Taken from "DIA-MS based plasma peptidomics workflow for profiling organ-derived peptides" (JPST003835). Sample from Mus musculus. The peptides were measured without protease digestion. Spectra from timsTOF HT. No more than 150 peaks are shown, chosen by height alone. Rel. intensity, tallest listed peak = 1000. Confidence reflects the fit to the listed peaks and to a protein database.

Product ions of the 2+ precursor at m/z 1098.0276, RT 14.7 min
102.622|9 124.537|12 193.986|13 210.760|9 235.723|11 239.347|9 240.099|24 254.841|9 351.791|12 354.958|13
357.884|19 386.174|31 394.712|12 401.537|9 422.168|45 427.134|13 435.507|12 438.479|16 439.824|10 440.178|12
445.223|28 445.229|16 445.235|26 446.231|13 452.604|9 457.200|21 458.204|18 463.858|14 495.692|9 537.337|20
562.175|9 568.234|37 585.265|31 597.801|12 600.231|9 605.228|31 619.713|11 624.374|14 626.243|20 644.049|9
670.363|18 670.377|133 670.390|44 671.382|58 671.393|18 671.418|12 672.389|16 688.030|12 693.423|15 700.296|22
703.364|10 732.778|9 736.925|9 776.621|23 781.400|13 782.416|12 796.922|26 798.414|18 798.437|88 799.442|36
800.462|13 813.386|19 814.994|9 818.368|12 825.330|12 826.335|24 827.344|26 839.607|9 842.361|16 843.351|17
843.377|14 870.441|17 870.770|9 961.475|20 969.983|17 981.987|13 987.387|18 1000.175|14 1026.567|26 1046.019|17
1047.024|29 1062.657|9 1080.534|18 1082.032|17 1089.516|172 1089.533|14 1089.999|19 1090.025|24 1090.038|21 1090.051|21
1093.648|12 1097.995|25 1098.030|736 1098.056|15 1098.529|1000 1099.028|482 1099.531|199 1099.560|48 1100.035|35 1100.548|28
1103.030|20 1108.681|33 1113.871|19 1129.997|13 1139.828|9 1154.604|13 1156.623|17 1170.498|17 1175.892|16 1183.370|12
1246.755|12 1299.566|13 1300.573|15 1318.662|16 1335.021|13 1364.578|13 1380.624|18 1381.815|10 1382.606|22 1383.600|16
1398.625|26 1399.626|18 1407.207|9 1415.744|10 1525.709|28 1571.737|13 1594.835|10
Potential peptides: {"QEQAQEQAQEQVQPKPLES": 0.99}
Modifications: none; Molecular formula: C91H147N27O36; Monoisotopic mass: 2194.0502 Da; Mass error: -4.4 ppm; Explained intensity: 66%; Bonds covered: 9 of 18; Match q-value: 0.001; From protein: Apolipoprotein A-IV (Apoa4, P06728); Protein positions: 377-395; Taxon: Mus musculus; Precursor neutral mass: 2194.041 Da; Order taken from the database: Q1-Q3, E6-Q7, A8-Q9, Q11-V12, P14-K15, P16-S19
Assigned peaks:
ion	m/z
y4	445.229
y6 +PK	670.377
y7 +Q	798.437
y10 +EQV	1154.604
b3 +QEQ	386.174
b4 +A	457.200
b5 +Q	585.265
b7 +EQ	842.361
b10 +AQE	1170.498
b13 +QVQ	1525.709
y7-NH3	781.400
b2-H2O	240.099
b4-NH3	440.178
b5-NH3	568.234
b7-NH3	825.330
b12-NH3	1380.624
prec-NH3++	1089.516
prec++	1098.030
y6 M+1	671.382
y6 M+2	672.389
y7 M+1	799.442
prec-NH3++ M+1	1090.025
prec++ M+1	1098.529
prec++ M+2	1099.028
prec++ M+3	1099.531